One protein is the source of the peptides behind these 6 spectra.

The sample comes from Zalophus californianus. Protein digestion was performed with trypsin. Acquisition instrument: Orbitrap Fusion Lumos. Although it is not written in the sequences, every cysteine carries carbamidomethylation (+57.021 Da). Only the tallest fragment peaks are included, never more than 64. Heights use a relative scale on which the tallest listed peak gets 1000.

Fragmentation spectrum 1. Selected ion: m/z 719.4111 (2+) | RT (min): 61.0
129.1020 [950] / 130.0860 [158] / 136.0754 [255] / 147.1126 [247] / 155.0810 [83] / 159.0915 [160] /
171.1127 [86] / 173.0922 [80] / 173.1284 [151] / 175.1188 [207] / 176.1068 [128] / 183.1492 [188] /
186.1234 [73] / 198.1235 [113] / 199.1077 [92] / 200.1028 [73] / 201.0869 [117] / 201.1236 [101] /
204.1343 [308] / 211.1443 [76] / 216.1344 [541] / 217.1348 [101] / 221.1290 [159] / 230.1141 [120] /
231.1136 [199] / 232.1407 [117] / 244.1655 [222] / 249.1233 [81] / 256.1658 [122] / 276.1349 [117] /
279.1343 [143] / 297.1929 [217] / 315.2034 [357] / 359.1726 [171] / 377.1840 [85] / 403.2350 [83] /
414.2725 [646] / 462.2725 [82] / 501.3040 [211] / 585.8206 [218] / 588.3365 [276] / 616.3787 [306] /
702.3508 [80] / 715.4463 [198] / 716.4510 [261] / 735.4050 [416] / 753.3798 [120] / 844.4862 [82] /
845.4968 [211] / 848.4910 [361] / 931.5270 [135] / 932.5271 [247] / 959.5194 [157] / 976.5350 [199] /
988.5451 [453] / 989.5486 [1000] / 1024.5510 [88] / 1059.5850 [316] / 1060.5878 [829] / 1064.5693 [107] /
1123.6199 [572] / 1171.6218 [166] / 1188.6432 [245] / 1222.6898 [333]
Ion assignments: 147.1126 is y1 +K | 204.1343 is y2 +G | 414.2725 is y4 +PL | 501.3040 is y5 +S | 588.3365 is y6 +S | 735.4050 is y7 +F | 848.4910 is y8 +L | 1123.6199 is y10 +FQ | 1222.6898 is y11 +V | 216.1344 is b2 +SK | 315.2034 is b3 +V | 462.2725 is b4 +F | 1024.5510 is b9 | 129.1020 is y1-H2O | 130.0860 is y1-NH3 | 186.1234 is y2-H2O | 959.5194 is y9-NH3 | 198.1235 is b2-H2O | 199.1077 is b2-NH3 | 297.1929 is b3-H2O
Peptide candidates:
  SKVFQLFSSPLGK, 99%

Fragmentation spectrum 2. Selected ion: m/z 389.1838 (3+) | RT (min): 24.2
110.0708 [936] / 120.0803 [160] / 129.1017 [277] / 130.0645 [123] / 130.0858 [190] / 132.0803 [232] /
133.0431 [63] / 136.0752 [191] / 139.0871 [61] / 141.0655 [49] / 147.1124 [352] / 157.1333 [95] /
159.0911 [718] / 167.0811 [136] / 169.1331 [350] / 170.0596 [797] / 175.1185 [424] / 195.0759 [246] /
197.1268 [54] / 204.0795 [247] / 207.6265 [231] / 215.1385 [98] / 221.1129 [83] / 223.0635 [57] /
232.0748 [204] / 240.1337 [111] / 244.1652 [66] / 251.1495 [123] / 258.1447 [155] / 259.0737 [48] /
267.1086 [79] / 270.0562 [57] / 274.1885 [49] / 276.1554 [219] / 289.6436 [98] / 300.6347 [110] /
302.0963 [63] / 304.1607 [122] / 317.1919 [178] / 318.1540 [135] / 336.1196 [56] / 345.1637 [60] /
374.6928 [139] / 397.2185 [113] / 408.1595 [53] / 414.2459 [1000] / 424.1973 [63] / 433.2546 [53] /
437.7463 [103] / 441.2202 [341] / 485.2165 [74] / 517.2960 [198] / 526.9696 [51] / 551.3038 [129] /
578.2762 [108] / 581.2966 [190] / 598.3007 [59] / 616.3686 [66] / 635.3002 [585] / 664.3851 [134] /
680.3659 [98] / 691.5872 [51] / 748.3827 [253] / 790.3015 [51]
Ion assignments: 175.1185 is y1 +R | 304.1607 is y2 +E | 441.2202 is y3 +H | 221.1129 is y3++ | 578.2762 is y4 +H | 289.6436 is y4++ | 635.3002 is y5 +G | 318.1540 is y5++ | 748.3827 is y6 +I | 374.6928 is y6++ | 424.1973 is y3-NH3 | 110.0708 is immonium H | 133.0431 is immonium C(cam) | 159.0911 is immonium W
Peptide candidates:
  WCAIGHHER, 99%

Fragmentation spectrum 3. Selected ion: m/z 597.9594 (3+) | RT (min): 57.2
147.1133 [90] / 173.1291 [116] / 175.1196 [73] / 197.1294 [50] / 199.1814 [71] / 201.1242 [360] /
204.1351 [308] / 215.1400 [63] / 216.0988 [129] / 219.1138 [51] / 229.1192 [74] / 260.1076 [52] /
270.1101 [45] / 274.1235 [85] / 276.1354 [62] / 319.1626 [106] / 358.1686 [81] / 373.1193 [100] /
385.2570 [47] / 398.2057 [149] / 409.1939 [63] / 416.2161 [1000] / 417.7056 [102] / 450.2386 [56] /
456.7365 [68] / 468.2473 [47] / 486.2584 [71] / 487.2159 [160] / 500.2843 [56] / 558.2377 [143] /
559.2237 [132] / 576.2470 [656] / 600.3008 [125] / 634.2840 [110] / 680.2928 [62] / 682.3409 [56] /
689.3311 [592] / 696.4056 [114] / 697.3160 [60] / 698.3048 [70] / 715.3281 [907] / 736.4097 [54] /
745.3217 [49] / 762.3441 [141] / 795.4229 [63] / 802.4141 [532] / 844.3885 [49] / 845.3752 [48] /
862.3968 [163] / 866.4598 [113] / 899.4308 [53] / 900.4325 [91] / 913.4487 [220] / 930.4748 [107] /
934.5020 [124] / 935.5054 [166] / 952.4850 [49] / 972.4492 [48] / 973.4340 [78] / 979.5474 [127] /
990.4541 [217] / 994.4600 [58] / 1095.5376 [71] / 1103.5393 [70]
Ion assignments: 147.1133 is y1 +K | 204.1351 is y2 +G | 319.1626 is y3 +D | 416.2161 is y4 +P | 576.2470 is y5 +C | 689.3311 is y6 +L | 802.4141 is y7 +L | 930.4748 is y8 +Q | 229.1192 is b2 +DL | 486.2584 is b4 +KE | 600.3008 is b5 +N | 715.3281 is b6 +D | 358.1686 is b6++ | 862.3968 is b7 +F | 990.4541 is b8 +Q | 1103.5393 is b9 +L | 398.2057 is y4-H2O | 558.2377 is y5-H2O | 559.2237 is y5-NH3 | 913.4487 is y8-NH3 | 456.7365 is y8-H2O++ | 468.2473 is b4-H2O | 697.3160 is b6-H2O | 698.3048 is b6-NH3 | 844.3885 is b7-H2O | 845.3752 is b7-NH3 | 972.4492 is b8-H2O | 973.4340 is b8-NH3 | 487.2159 is b8-NH3++ | 201.1242 is a2 | 270.1101 is internal-PDG | 274.1235 is internal-LC | 276.1354 is internal-FQ | 373.1193 is internal-CPD
Peptide candidates:
  DLKENDFQLLCPDGK, 99%

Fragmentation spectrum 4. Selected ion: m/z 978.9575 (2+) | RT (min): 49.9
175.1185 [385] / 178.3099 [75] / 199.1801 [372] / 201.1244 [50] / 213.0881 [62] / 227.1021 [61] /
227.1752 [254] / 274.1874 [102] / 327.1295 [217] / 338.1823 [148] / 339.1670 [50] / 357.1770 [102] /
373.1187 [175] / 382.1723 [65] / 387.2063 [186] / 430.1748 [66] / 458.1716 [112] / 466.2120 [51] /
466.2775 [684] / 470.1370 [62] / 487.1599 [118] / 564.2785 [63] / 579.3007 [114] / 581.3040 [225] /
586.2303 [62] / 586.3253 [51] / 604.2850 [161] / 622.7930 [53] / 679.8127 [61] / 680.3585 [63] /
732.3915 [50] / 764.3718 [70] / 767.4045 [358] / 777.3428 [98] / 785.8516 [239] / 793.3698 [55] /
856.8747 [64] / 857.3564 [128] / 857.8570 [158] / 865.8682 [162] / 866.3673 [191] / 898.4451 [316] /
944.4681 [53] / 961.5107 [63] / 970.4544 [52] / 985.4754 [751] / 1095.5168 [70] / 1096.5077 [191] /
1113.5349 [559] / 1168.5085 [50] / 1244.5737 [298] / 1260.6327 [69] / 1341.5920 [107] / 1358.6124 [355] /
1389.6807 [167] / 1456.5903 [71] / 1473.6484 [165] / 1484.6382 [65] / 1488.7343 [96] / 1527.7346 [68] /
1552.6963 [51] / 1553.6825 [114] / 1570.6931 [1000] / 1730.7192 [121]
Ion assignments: 175.1185 is y1 +R | 338.1823 is y2 +Y | 466.2775 is y3 +K | 581.3040 is y4 +D | 767.4045 is y6 +SV | 898.4451 is y7 +M | 985.4754 is y8 +S | 1113.5349 is y9 +Q | 1244.5737 is y10 +M | 622.7930 is y10++ | 1358.6124 is y11 +N | 679.8127 is y11++ | 1473.6484 is y12 +D | 1570.6931 is y13 +P | 785.8516 is y13++ | 1730.7192 is y14 +C | 865.8682 is y14++ | 227.1752 is b2 +LL | 387.2063 is b3 +C | 564.2785 is y4-NH3 | 1095.5168 is y9-H2O | 1096.5077 is y9-NH3 | 1341.5920 is y11-NH3 | 1552.6963 is y13-H2O | 1553.6825 is y13-NH3 | 777.3428 is y13-NH3++ | 857.3564 is y14-NH3++ | 199.1801 is a2 | 213.0881 is internal-PD | 327.1295 is internal-PDN | 373.1187 is internal-CPD | 458.1716 is internal-PDNM | 487.1599 is internal-CPDN | 586.2303 is internal-PDNMQ | 857.8570 is y14-NH3++ M+1 | 866.3673 is y14++ M+1
Peptide candidates:
  LLCPDNMQSMSVDKYR, 99%

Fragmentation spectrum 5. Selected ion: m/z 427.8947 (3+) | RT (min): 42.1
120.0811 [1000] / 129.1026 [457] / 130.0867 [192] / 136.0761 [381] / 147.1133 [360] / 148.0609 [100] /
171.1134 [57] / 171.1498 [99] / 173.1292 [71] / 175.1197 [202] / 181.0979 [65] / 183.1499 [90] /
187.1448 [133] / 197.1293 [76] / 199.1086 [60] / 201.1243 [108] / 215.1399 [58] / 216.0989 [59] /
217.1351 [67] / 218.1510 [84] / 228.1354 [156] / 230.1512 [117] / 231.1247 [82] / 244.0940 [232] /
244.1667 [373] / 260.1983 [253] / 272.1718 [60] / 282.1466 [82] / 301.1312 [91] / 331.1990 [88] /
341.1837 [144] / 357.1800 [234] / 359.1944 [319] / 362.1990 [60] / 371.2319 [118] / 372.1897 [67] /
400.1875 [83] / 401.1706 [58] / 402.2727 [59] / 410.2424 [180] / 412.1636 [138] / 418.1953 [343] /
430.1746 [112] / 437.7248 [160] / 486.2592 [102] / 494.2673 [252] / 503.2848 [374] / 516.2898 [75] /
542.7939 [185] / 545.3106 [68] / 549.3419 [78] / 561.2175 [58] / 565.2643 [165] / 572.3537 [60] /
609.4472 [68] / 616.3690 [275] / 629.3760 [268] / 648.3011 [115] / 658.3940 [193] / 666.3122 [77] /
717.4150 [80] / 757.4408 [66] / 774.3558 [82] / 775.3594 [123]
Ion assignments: 147.1133 is y1 +K | 260.1983 is y2 +L | 503.2848 is y4 +NE | 616.3690 is y5 +L | 717.4150 is y6 +T | 418.1953 is b4 | 565.2643 is b5 +F | 666.3122 is b6 +T | 129.1026 is y1-H2O | 130.0867 is y1-NH3 | 371.2319 is y3-H2O | 486.2592 is y4-NH3 | 199.1086 is b2-NH3 | 400.1875 is b4-H2O | 401.1706 is b4-NH3 | 648.3011 is b6-H2O | 357.1800 is internal-LNE | 120.0811 is immonium F
Peptide candidates:
  KSSDFTLNELK, 99%

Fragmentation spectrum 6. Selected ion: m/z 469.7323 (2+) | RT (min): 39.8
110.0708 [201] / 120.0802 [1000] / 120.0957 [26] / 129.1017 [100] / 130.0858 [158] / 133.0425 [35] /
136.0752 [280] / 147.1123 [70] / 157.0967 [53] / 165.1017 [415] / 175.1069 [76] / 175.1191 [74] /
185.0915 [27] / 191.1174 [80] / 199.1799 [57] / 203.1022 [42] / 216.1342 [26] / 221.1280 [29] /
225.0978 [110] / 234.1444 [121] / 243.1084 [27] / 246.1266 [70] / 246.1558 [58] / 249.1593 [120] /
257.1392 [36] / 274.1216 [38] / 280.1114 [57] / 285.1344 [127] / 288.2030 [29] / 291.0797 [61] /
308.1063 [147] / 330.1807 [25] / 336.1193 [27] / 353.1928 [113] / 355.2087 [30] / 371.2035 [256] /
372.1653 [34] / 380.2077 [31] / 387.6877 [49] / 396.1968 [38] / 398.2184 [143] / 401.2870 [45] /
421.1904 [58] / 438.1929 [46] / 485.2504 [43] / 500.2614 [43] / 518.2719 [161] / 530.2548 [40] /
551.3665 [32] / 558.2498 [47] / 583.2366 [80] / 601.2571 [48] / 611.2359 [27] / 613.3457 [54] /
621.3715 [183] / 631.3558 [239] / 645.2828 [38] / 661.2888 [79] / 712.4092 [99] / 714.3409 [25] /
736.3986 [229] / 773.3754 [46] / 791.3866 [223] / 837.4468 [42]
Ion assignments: 147.1123 is y1 +K | 234.1444 is y2 +S | 371.2035 is y3 +H | 518.2719 is y4 +F | 631.3558 is y5 +L | 791.3866 is y6 +C | 396.1968 is y6++ | 308.1063 is b2 +FC | 421.1904 is b3 +L | 129.1017 is y1-H2O | 130.0858 is y1-NH3 | 216.1342 is y2-H2O | 353.1928 is y3-H2O | 500.2614 is y4-H2O | 613.3457 is y5-H2O | 773.3754 is y6-H2O | 387.6877 is y6-NH3++ | 280.1114 is a2 | 225.0978 is internal-HS | 246.1266 is internal-CL-CO | 257.1392 is internal-FH-CO | 274.1216 is internal-CL | 285.1344 is internal-FH | 372.1653 is internal-FHS | 398.2184 is internal-LFH | 485.2504 is internal-LFHS | 558.2498 is internal-CLFH | 110.0708 is immonium H | 120.0802 is immonium F | 133.0425 is immonium C(cam)
Peptide candidates:
  FCLFHSK, 99%

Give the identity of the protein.
Serotransferrin (LOC113916747, A0A6J2CBT6).

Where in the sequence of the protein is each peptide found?
KSSDFTLNELK (122-132), LLCPDNMQSMSVDKYR (249-264), SKVFQLFSSPLGK (304-316), WCAIGHHER (369-377), DLKENDFQLLCPDGK (583-597), FCLFHSK (649-655).

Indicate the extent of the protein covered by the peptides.
Covered residues: 71/1006 (7%).